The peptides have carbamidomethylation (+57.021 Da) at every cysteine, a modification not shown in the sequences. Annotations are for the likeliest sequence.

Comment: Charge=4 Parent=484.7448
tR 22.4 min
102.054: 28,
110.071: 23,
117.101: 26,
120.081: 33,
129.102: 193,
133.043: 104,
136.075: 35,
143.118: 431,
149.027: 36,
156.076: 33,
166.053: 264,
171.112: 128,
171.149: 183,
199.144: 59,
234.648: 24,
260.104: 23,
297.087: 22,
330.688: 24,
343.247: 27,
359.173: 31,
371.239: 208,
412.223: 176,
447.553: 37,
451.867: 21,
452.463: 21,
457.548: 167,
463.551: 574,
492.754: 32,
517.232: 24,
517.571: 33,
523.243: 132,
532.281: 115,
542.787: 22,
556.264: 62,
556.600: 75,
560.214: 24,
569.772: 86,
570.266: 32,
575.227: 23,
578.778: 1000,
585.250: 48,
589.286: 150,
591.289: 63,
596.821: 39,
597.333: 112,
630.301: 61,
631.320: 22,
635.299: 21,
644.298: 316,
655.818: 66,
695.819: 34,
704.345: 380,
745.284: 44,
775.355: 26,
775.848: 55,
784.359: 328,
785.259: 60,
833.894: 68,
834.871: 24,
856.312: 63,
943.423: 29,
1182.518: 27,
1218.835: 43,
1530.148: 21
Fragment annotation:
- y4, 532.281
- y5²⁺ +K, 330.688
- y6²⁺ +Y, 412.223
- y10²⁺, 655.818
- y11²⁺ +P, 704.345
- y12²⁺ +C, 784.359
- y12³⁺, 523.243
- y13²⁺ +V, 833.894
- y13³⁺, 556.264
- y14³⁺ +V, 589.286
- b2 +AV, 171.112
- y12-H2O²⁺, 775.355
- y12-NH3²⁺, 775.848
- a2, 143.118
- internal VVC, 359.173
- internal PKDED, 585.250
- imm E, 102.054
- imm C(cam), 133.043
- imm Y, 136.075
- y13³⁺ iso1, 556.600
Top candidate: AVVVCPKDEDYKQRTQ (prob. 99%)
Modifications: only the fixed ones; Chemical formula: C82H134N24O28S; Theoretical neutral mass: 1934.9520 Da; Mass error: -1.0 ppm; Share of listed intensity explained: 37%; Bonds covered: 8 of 15; Source protein: Heterogeneous nuclear ribonucleoprotein U (HNRNPU, Q00839); Location: 603-618; Organism: Homo sapiens; Measured neutral mass: 1934.950 Da

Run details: The sample analysed here came from Homo sapiens. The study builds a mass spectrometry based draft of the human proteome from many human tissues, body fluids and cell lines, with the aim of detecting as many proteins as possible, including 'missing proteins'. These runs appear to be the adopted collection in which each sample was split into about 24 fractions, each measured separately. Fragmentation by HCD.